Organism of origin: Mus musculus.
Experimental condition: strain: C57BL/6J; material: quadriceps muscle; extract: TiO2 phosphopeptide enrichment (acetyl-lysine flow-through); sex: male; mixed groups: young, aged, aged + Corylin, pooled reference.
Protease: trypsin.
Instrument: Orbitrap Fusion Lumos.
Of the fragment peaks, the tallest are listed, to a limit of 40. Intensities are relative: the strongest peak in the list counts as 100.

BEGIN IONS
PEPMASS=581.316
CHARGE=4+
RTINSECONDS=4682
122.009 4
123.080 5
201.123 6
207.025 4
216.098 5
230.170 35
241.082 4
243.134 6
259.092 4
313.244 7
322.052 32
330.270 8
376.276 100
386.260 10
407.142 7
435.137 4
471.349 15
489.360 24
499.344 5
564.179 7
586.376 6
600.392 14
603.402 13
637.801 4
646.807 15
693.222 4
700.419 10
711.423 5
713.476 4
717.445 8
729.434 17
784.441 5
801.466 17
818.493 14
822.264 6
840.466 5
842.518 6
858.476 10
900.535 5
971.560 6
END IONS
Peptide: C[+45.9877]GDLEEELK[+229.1629]IVTNNLK[+229.1629]
Reliability: almost certain
Molecular formula: C94[13C]8H174N22[15N]2O32S2
Calculated monoisotopic mass: 2321.2376 Da
Share of listed intensity explained: 85%
Backbone bonds with an ion: 12 of 15
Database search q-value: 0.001
Protein match: Tropomyosin beta chain (Tpm2, P58774)
Position in protein: 190-205
Order not shown by the fragments: C1-G2, L8-K9, I10-V11
Identified fragments: 376.276 [y1], 230.170 [cleaved tag], 322.052 [b3], 489.360 [y2], 801.466 [y5-NH3], 729.434 [internal EELK[+229.1629]], 471.349 [y2-H2O], 646.807 [b9 2+], 818.493 [y5], 600.392 [internal ELK[+229.1629]], 603.402 [y3], 700.419 [y4-NH3], 717.445 [y4], 564.179 [b5], 407.142 [a4], 201.123 [internal VT], 822.264 [b7], 586.376 [y3-NH3], 243.134 [internal LE], 900.535 [y6-NH3], 216.098 [internal TN], 259.092 [internal EE], 637.801 [b9-H2O 2+], 693.222 [b6], 122.009 [a1], 713.476 [internal ELK[+229.1629]I], 207.025 [b2], 241.082 [internal EE-H2O], 435.137 [b4]